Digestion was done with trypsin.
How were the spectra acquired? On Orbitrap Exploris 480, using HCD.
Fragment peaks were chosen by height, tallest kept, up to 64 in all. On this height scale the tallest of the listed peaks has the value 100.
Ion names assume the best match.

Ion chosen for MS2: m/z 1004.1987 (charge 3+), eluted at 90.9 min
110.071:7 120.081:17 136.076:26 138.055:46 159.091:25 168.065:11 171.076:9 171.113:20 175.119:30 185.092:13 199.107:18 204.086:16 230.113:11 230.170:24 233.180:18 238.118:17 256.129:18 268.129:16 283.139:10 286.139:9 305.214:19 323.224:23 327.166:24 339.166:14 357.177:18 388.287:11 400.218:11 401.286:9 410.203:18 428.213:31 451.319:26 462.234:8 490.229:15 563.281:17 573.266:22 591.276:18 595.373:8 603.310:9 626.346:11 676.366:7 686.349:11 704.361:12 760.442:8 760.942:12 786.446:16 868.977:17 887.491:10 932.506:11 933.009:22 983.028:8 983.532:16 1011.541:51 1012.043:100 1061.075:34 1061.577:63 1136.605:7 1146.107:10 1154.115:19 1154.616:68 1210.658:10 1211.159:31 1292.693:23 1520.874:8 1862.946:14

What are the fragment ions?
175.119: y1 +R; 401.286: y3 +LL; 786.446: y7; 887.491: y8 +T; 760.442: y11++ +AEK(+304.21); 932.506: y15++; 983.028: y16++ +T; 1011.541: y17++ +G; 1061.075: y18++ +V; 1154.115: y19++ +W; 1210.658: y20++ +L; 199.107: b2 +TP; 286.139: b3 +S; 357.177: b4 +A; 428.213: b5 +A; 591.276: b6 +Y; 704.361: b7 +L; 268.129: b3-H2O; 339.166: b4-H2O; 410.203: b5-H2O; 573.266: b6-H2O; 686.349: b7-H2O; 171.113: a2; 400.218: a5; 563.281: a6; 676.366: a7; 230.113: int(SAA); 238.118: int(PSA-H2O); 256.129: int(PSA); 327.166: int(PSAA); 490.229: int(PSAAY); 603.310: int(PSAAYL); 136.076: immonium Y; 159.091: immonium W; 305.214: cleaved tag; 760.942: y11++ isotope; 933.009: y15++ isotope; 983.532: y16++ isotope; 1012.043: y17++ isotope; 1061.577: y18++ isotope

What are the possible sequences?
TPSAAYLWVGTGASEAEK(+304.21)TGAQELLR
Probability: 99%